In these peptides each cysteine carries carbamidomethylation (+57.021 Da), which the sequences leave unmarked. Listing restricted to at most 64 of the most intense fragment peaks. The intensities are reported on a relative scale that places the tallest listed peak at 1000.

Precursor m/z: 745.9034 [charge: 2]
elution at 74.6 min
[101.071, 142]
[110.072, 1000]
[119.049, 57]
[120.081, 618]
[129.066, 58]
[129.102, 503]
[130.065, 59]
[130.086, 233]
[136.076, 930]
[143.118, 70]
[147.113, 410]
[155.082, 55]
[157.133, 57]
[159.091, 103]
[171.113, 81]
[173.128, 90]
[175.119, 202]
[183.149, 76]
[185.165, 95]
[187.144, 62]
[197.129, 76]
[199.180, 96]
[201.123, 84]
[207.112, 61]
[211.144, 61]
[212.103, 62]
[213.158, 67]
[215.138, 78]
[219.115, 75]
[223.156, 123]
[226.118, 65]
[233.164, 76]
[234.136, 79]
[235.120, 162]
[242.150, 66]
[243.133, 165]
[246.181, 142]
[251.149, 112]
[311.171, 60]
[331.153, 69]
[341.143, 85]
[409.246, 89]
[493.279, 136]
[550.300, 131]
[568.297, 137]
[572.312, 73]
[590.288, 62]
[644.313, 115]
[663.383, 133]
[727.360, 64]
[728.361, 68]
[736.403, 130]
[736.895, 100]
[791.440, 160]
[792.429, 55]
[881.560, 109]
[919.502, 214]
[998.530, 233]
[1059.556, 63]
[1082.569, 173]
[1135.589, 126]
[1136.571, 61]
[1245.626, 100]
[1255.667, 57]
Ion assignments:
y1	147.113
y2	246.181
y3	409.246
y4	572.312
y8	998.530
y9	1135.589
y9++	568.297
b2	243.133
b4	493.279
b5	550.300
b6	663.383
b7	791.440
b8	919.502
b9	1082.569
b10	1245.626
y1-H2O	129.102
y1-NH3	130.086
a2	215.138
parent-H2O++	736.895
internal GL-CO	143.118
internal GL	171.113
internal LH-CO	223.156
internal LQ	242.150
internal LH	251.149
Imm-Q	101.071
Imm-H	110.072
Imm-Y	136.076
Candidate sequences:
  (fo)-LTLHGLQQYYVK [leaning, 75%]
Precursor neutral mass: 1489.792 Da

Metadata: Organism(s): Homo sapiens. Experimental condition: strain: VCaP; material: prostate cancer cell line. The digesting enzyme was trypsin. Spectra from Q Exactive Plus, fragmentation method HCD.